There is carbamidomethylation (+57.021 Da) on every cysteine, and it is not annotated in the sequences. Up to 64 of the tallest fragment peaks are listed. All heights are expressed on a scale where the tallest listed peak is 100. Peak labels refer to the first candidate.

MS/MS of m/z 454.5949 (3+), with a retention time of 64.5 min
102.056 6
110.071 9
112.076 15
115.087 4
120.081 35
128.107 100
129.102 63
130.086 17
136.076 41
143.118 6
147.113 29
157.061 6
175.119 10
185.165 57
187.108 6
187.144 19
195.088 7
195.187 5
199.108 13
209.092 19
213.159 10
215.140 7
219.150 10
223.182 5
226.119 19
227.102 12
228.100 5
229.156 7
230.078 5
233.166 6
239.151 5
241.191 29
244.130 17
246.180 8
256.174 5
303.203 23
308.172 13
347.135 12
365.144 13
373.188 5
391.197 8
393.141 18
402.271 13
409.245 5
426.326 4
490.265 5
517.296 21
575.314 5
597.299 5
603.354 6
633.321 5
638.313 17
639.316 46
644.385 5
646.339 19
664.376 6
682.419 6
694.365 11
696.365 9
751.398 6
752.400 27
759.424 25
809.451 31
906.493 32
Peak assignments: 147.113 [y1], 303.203 [y2], 402.271 [y3], 517.296 [y4], 646.339 [y5], 759.424 [y6], 906.493 [y7], 575.314 [y9++], 213.159 [b2], 603.354 [b5], 129.102 [y1-H2O], 130.086 [y1-NH3], 185.165 [a2], 391.197 [internal DKF], 490.265 [internal VDKF], 102.056 [Imm-E], 120.081 [Imm-F]
Leading candidate: LVDKFLEDVK(+27.99)K
Probability correct: 90%
Formula: C63H104N14O19; Calculated mass: 1360.7602 Da; Share of listed intensity explained: 37%; Backbone bonds with an ion: 8 of 10; Taxon: Homo sapiens; Measured neutral mass: 1360.763 Da; Residues whose order the peaks leave open: L1-V2, D3-K4

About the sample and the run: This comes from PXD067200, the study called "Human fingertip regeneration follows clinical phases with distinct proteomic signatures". Derived from Homo sapiens. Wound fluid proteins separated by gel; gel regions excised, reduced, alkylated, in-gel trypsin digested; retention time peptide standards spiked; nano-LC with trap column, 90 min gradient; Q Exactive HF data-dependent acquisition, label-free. Recorded for this sample: material: wound fluid; clinical group: fingertip amputation wound; treatment: silicone finger cap. The digesting enzyme was trypsin. What were the spectra measured on? Q Exactive HF.